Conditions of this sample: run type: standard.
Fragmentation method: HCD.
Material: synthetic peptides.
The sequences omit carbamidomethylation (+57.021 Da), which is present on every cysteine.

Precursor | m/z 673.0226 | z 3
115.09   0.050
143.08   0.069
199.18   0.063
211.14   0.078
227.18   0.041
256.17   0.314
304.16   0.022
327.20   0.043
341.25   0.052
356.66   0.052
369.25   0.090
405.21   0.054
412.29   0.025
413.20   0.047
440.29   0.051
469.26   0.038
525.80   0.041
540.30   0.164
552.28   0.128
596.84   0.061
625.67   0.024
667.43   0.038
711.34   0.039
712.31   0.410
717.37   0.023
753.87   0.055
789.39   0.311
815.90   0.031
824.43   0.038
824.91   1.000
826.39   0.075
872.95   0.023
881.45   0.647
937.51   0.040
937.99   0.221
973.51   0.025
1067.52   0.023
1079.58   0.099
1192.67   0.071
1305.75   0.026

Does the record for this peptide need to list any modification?
Negative.

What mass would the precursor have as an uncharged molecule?
The value is 2016.046 Da, the product of (m/z − 1.00728) and 3.

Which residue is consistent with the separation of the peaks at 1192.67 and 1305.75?
That is a gap of 113.08, so it matches leucine or isoleucine (L/I) (residue mass 113.08).

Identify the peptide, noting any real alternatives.
AALLAARGPEELLCFTER
Estimated confidence: 0.99

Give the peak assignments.
y14++ 824.91; y15++ 881.45; y5 712.31; b3 256.17; y13++ 789.39; y16++ 937.99; b11++ 540.30; y4 552.28; b11 1079.58; b4 369.25; b12 1192.67; b2 143.08; internal LL-CO 199.18; b12++ 596.84; y12++ 753.87; y3 405.21; y5++ 356.66; a4 341.25; b5 440.29; a2 115.09; y6++ 413.20; internal LL 227.18; b7 667.43; y14-H2O++ 815.90; b13 1305.75; y17++ 973.51; a5 412.29; y16+++ 625.67; y8 1067.52; y2 304.16